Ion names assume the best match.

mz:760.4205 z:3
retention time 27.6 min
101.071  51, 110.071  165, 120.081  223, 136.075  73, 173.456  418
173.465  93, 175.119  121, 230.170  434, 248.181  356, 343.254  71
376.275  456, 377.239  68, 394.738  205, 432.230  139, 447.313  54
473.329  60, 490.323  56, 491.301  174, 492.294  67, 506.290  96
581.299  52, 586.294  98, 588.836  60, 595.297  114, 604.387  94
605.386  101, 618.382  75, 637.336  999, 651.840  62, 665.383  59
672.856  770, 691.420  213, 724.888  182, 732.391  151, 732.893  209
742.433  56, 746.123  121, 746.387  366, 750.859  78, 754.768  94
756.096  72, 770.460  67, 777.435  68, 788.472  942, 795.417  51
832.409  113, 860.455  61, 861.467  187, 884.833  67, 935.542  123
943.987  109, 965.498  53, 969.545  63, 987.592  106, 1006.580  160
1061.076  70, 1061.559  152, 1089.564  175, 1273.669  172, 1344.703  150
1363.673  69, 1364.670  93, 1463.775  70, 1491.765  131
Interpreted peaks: 637.336 b6(2+) | 788.472 y5 | 672.856 b7(2+) | 376.275 y1 | 230.170 cleaved tag | 746.387 b8(2+) | 120.081 imm F | 691.420 y4 | 394.738 y5(2+) | 491.301 y2 | 1273.669 b6 | 1006.580 y7 | 1344.703 b7 | 1491.765 b8 | 935.542 y6 | 506.290 b4(2+) | 604.387 y3 | 136.075 imm Y | 1463.775 a8 | 770.460 y5-H2O
Call: (tmt)-K(tmt)TYC(cam)FDAFPSIDK(tmt)
How sure: 0.99
Also possible: nothing close
Modified residues: a TMT 6/10/11-plex tag on the N-terminus, a TMT 6/10/11-plex tag on K1, carbamidomethylation on C4 and a TMT 6/10/11-plex tag on K13; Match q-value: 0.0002; Protein's organism: Homo sapiens; Precursor neutral mass: 2278.240 Da; Stretches of unproven order: K1-C4, F5-D6

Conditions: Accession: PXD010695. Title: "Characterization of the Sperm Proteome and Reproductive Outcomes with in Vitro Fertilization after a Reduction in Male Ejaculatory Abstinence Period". Source species: Homo sapiens. Conditions of this sample: material: sperm from semen; clinical group: normal. Digestion: trypsin. Peptides were fragmented with HCD and the spectra were recorded on Orbitrap Fusion.